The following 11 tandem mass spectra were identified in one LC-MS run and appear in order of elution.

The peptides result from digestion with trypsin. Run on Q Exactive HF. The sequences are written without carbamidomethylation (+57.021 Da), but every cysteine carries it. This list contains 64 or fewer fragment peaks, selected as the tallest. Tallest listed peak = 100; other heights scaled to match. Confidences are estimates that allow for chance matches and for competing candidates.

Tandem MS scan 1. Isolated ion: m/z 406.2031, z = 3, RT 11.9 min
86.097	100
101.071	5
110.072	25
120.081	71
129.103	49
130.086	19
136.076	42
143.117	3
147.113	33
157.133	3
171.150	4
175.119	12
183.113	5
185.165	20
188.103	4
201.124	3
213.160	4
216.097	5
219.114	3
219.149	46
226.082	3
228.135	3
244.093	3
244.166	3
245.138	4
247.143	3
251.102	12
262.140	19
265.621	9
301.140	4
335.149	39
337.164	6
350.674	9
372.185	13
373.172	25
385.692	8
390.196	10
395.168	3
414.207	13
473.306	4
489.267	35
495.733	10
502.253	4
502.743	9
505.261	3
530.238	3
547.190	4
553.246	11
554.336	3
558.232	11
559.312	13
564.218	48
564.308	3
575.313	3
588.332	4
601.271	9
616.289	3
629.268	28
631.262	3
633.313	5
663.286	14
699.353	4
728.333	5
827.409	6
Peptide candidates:
  YEHGAAVVQDK, probability 0.99
Monoisotopic mass: 1215.5884 Da | Residues the ladder does not order: Y1-A5
Marked peaks: 101.071 (imm(Q)), 110.072 (imm(H)), 129.103 (y1-H2O), 130.086 (y1-NH3), 136.076 (imm(Y)), 147.113 (y1), 245.138 (y4²⁺), 262.140 (y2), 337.164 (internal HGAA), 372.185 (y3-H2O), 373.172 (y3-NH3), 390.196 (y3), 395.168 (internal EHGA), 414.207 (b8²⁺), 489.267 (y4), 530.238 (a5), 558.232 (b5), 588.332 (y5), 601.271 (a6), 629.268 (b6), 728.333 (b7), 827.409 (b8)

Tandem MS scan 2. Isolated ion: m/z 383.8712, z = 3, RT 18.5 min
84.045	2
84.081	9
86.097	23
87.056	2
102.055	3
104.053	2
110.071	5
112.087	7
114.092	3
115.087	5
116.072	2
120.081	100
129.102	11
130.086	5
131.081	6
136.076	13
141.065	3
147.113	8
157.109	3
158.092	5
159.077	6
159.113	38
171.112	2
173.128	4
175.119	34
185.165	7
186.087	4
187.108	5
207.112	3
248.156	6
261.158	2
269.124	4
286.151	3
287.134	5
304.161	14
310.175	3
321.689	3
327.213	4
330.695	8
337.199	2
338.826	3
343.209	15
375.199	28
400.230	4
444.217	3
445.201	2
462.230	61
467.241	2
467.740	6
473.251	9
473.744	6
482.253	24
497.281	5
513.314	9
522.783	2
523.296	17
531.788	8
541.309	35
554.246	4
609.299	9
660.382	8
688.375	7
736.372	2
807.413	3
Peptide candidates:
  SVRPTFSAER, probability 0.99
Monoisotopic mass: 1148.5938 Da | Residues the ladder does not order: P4-T5
Marked peaks: 84.045 (imm(E-H2O)), 102.055 (imm(E)), 112.087 (imm(R-NH3)), 120.081 (imm(F)), 131.081 (internal SA-CO), 141.065 (internal SA-H2O), 157.109 (y1-H2O), 158.092 (y1-NH3), 159.077 (internal SA), 159.113 (a2), 175.119 (y1), 187.108 (b2), 286.151 (y2-H2O), 287.134 (y2-NH3), 304.161 (y2), 343.209 (b3), 375.199 (y3), 444.217 (y4-H2O), 445.201 (y4-NH3), 462.230 (y4), 473.251 (y8-H2O²⁺), 473.744 (y8-NH3²⁺), 482.253 (y8²⁺), 513.314 (a5), 522.783 (y9-H2O²⁺), 523.296 (b5-H2O), 531.788 (y9²⁺), 541.309 (b5), 609.299 (y5), 660.382 (a6), 688.375 (b6)

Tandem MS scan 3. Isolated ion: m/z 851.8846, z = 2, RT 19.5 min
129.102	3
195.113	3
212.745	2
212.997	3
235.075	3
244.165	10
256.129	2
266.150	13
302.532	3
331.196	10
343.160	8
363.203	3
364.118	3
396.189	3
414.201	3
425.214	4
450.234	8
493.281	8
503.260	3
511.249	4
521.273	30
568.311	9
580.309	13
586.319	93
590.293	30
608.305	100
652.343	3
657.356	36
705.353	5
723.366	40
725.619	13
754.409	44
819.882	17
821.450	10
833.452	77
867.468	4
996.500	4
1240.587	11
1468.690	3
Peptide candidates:
  M[Oxidation]SEVDEESKQVSYR, probability 0.90
Monoisotopic mass: 1701.7516 Da | Residues the ladder does not order: M1-S2, D5-E6, S8-K9, Q10-V11, S12-R14
Marked peaks: 235.075 (b2), 364.118 (b3), 425.214 (y3), 652.343 (y5), 819.882 (precursor-CH4SO²⁺), 867.468 (y7), 996.500 (y8), 1240.587 (y10), 1468.690 (y12)

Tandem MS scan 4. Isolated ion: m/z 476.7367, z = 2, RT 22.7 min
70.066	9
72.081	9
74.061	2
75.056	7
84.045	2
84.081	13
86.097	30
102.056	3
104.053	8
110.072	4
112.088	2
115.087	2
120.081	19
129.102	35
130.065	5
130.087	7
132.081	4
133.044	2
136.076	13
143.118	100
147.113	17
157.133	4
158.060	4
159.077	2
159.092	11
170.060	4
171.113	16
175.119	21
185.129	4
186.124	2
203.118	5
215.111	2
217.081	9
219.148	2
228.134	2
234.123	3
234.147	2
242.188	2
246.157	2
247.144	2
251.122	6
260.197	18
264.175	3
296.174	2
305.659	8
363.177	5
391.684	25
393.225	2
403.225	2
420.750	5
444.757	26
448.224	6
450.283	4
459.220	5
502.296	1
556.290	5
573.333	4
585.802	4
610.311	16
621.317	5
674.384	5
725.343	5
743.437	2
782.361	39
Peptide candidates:
  GIGDCFKR, probability 0.99
Monoisotopic mass: 951.4596 Da | Residues the ladder does not order: F6-K7
Marked peaks: 84.081 (imm(K-NH3)), 86.097 (imm(L/I)), 112.088 (imm(R-NH3)), 120.081 (imm(F)), 133.044 (imm(C(cam))), 143.118 (a2), 171.113 (b2), 175.119 (y1), 228.134 (b3), 305.659 (y4²⁺), 363.177 (y5²⁺), 391.684 (y6²⁺), 448.224 (y7²⁺), 450.283 (y3), 610.311 (y4), 725.343 (y5), 782.361 (y6)

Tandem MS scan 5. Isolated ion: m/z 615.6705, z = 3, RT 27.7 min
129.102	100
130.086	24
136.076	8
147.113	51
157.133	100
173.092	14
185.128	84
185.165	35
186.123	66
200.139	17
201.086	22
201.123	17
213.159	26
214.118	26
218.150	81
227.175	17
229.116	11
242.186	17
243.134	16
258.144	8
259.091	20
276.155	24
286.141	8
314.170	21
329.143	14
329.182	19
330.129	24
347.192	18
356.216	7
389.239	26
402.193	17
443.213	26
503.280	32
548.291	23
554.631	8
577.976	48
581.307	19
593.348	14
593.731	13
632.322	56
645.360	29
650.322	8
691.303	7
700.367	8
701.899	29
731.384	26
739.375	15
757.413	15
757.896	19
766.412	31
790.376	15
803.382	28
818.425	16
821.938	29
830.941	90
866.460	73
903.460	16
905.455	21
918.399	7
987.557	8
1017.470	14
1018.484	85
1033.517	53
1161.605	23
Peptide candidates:
  LAEEIKKGASSVEGVEAK, probability 0.99
Monoisotopic mass: 1843.9891 Da | Residues the ladder does not order: G8-A9
Marked peaks: 129.102 (y1-H2O), 130.086 (y1-NH3), 147.113 (y1), 157.133 (a2), 173.092 (internal AE-CO), 185.128 (b2), 186.123 (internal KG), 200.139 (y2-H2O), 201.086 (internal AE), 201.123 (y2-NH3), 218.150 (y2), 229.116 (internal VE), 242.186 (internal IK), 243.134 (internal EI), 259.091 (internal EE), 286.141 (internal VEG), 314.170 (b3), 329.182 (y3-H2O), 330.129 (internal AEE), 347.192 (y3), 443.213 (b4), 503.280 (y5), 577.976 (y17³⁺), 581.307 (y12²⁺), 632.322 (y6), 645.360 (y13²⁺), 700.367 (b14²⁺), 701.899 (y14²⁺), 731.384 (y7), 757.413 (y15-H2O²⁺), 757.896 (y15-NH3²⁺), 766.412 (y15²⁺), 818.425 (y8), 821.938 (y16-H2O²⁺), 830.941 (y16²⁺), 866.460 (y17²⁺), 905.455 (y9), 1033.517 (y11), 1161.605 (y12)

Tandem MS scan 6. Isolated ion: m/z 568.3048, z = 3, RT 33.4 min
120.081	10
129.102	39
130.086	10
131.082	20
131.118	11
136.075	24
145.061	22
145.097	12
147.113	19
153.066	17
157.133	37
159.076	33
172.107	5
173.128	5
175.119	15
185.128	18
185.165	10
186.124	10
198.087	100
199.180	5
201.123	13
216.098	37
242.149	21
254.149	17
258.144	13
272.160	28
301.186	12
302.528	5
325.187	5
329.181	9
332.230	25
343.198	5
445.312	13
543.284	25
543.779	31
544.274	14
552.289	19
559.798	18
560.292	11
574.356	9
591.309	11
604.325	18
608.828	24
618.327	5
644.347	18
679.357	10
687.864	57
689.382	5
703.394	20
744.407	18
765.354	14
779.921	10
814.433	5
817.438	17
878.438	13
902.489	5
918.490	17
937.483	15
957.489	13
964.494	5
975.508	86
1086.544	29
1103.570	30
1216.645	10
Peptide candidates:
  GSALSALQGTNEEIGKK, probability 0.99
Monoisotopic mass: 1701.8897 Da | Residues the ladder does not order: G1-S2, G15-K16
Marked peaks: 129.102 (y1-H2O), 130.086 (y1-NH3), 131.082 (internal SA-CO), 145.061 (b2), 147.113 (y1), 157.133 (internal AL-CO), 159.076 (internal SA), 173.128 (internal LS-CO), 185.128 (internal AL), 186.124 (internal GK), 198.087 (b3-H2O), 201.123 (internal LS), 216.098 (b3), 242.149 (internal LQ), 254.149 (internal SAL-H2O), 272.160 (internal SAL), 301.186 (a4), 329.181 (b4), 332.230 (y3), 343.198 (y6-H2O²⁺), 445.312 (y4), 543.284 (y10-H2O²⁺), 543.779 (y10-NH3²⁺), 552.289 (y10²⁺), 574.356 (y5), 608.828 (y11²⁺), 644.347 (y12²⁺), 679.357 (y13-NH3²⁺), 687.864 (y13²⁺), 703.394 (y6), 744.407 (y14²⁺), 779.921 (y15²⁺), 814.433 (y16-H2O²⁺), 817.438 (y7), 918.490 (y8), 957.489 (y9-H2O), 975.508 (y9), 1086.544 (y10-NH3), 1103.570 (y10), 1216.645 (y11)

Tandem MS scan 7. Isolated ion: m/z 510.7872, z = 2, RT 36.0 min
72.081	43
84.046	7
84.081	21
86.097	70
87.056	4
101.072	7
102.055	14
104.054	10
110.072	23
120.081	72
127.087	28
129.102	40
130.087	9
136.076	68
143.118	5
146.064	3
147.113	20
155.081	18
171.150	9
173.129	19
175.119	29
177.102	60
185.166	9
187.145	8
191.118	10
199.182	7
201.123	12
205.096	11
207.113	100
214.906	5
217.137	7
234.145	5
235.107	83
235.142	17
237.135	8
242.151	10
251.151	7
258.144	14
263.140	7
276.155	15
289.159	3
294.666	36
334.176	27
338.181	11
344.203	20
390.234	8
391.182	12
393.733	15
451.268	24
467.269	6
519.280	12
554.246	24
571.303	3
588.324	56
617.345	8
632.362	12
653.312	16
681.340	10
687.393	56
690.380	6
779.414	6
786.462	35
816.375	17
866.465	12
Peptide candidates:
  SFVVHLYR, probability 0.99
Monoisotopic mass: 1019.5553 Da | Residues the ladder does not order: none
Marked peaks: 72.081 (imm(V)), 86.097 (imm(L/I)), 110.072 (imm(H)), 120.081 (imm(F)), 136.076 (imm(Y)), 175.119 (y1), 207.113 (a2), 235.107 (b2), 237.135 (internal VH), 251.151 (internal HL), 294.666 (y4²⁺), 334.176 (b3), 338.181 (y2), 344.203 (y5²⁺), 393.733 (y6²⁺), 451.268 (y3), 467.269 (y7²⁺), 571.303 (y4-NH3), 588.324 (y4), 687.393 (y5), 786.462 (y6)

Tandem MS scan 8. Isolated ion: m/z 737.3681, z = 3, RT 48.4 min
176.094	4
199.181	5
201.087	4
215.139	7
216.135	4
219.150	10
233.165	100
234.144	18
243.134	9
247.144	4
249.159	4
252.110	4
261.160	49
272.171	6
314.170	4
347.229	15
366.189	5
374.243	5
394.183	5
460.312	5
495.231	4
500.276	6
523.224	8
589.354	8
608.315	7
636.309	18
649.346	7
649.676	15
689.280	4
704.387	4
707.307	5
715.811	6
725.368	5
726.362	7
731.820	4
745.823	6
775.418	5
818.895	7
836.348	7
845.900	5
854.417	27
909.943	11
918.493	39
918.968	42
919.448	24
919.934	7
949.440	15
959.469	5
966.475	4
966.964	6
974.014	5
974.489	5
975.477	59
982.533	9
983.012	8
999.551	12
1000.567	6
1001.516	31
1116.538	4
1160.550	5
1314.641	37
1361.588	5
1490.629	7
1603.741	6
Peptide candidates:
  FIIEAANHPTDPEADEILSK, probability 0.99
Monoisotopic mass: 2209.0903 Da | Residues the ladder does not order: F1-I2, A6-H8, P9-T10, P12-E13, S19-K20
Marked peaks: 201.087 (internal EA), 215.139 (internal IE-CO), 216.135 (y2-H2O), 233.165 (a2), 234.144 (y2), 243.134 (internal IE), 252.110 (internal NH), 261.160 (b2), 314.170 (internal IEA), 347.229 (y3), 374.243 (b3), 394.183 (internal AANH), 460.312 (y4), 589.354 (y5), 704.387 (y6), 775.418 (y7), 818.895 (y15²⁺), 845.900 (y16-NH3²⁺), 854.417 (y16²⁺), 966.475 (y18-H2O²⁺), 966.964 (y18-NH3²⁺), 975.477 (y18²⁺), 1001.516 (y9), 1116.538 (y10), 1314.641 (y12), 1603.741 (b15-H2O)

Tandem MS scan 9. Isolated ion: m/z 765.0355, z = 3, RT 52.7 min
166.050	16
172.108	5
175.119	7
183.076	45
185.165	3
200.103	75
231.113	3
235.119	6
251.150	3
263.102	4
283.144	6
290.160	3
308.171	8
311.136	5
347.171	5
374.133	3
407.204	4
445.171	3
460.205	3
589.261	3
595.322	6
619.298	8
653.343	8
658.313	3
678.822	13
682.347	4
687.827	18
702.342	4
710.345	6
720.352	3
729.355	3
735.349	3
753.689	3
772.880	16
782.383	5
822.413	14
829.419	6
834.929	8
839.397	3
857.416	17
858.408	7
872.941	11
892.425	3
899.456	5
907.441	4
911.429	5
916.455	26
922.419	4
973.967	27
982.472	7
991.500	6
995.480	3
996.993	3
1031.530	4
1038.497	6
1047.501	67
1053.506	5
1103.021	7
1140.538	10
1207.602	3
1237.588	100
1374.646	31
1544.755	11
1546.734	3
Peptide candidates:
  AQFDSTVGIHPSAAEEFVTMR, probability 0.99
Monoisotopic mass: 2292.0845 Da | Residues the ladder does not order: A1-Q2, G8-I9, F17-V18, T19-M20
Marked peaks: 172.108 (a2), 175.119 (y1), 183.076 (b2-NH3), 200.103 (b2), 235.119 (internal HP), 251.150 (internal IH), 263.102 (internal FD), 308.171 (internal GIH), 347.171 (b3), 407.204 (y3), 445.171 (b4-NH3), 619.298 (y11²⁺), 653.343 (y5), 678.822 (y12-H2O²⁺), 687.827 (y12²⁺), 772.880 (y14²⁺), 782.383 (y6), 822.413 (y15²⁺), 872.941 (y16²⁺), 907.441 (y17-H2O²⁺), 911.429 (y7), 916.455 (y17²⁺), 973.967 (y18²⁺), 982.472 (y8), 1038.497 (b10-H2O), 1047.501 (y19²⁺), 1053.506 (y9), 1103.021 (y20-NH3²⁺), 1140.538 (y10), 1237.588 (y11), 1374.646 (y12), 1544.755 (y14)

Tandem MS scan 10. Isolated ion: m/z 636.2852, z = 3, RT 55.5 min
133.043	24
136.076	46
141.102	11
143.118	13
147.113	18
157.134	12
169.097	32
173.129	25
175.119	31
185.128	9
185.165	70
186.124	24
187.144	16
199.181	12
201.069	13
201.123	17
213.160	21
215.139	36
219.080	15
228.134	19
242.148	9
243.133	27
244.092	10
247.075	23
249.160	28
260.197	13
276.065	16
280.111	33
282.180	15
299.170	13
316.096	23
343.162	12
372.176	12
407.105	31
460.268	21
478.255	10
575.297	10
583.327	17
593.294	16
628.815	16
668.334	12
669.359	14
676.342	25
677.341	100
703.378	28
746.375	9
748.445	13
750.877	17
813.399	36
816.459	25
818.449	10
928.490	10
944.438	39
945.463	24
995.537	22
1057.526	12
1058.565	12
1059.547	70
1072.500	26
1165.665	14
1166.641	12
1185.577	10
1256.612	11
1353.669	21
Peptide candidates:
  MDCFPALQMHTDWVR, probability 0.99
Monoisotopic mass: 1905.8324 Da | Residues the ladder does not order: M1-D2, W13-V14
Marked peaks: 133.043 (imm(C(cam))), 175.119 (y1), 219.080 (a2), 247.075 (b2), 282.180 (internal PAL), 407.105 (b3), 460.268 (y3), 575.297 (y4), 593.294 (y9²⁺), 628.815 (y10²⁺), 668.334 (y11-H2O²⁺), 676.342 (y5), 677.341 (y11²⁺), 750.877 (y12²⁺), 813.399 (y6), 944.438 (y7), 1072.500 (y8), 1185.577 (y9), 1256.612 (y10), 1353.669 (y11)

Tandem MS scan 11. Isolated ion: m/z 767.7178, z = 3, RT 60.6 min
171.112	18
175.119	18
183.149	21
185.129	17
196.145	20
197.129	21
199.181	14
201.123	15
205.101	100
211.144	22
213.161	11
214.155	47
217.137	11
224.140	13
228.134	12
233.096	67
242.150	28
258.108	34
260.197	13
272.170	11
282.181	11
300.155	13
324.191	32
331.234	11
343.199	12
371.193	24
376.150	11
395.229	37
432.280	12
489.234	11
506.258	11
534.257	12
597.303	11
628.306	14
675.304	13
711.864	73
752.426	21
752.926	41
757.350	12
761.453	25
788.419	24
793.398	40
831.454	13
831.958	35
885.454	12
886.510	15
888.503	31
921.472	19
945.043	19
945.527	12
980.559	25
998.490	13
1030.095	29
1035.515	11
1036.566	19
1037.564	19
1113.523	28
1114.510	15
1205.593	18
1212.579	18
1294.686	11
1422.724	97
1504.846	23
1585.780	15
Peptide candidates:
  TMLGEALYPLVDQLEHDSAAK, probability 0.90
Monoisotopic mass: 2300.1358 Da | Residues the ladder does not order: T1-M2, L3-E5, A6-L7, P9-L10, Q13-L14, H16-K21
Marked peaks: 201.123 (y2-NH3), 205.101 (a2), 233.096 (b2), 258.108 (internal GEA), 300.155 (internal LGE), 371.193 (internal QLE), 628.306 (y6), 711.864 (y13²⁺), 757.350 (y7), 793.398 (y14²⁺), 885.454 (y16²⁺), 998.490 (y9), 1113.523 (y10), 1212.579 (y11), 1422.724 (y13), 1585.780 (y14)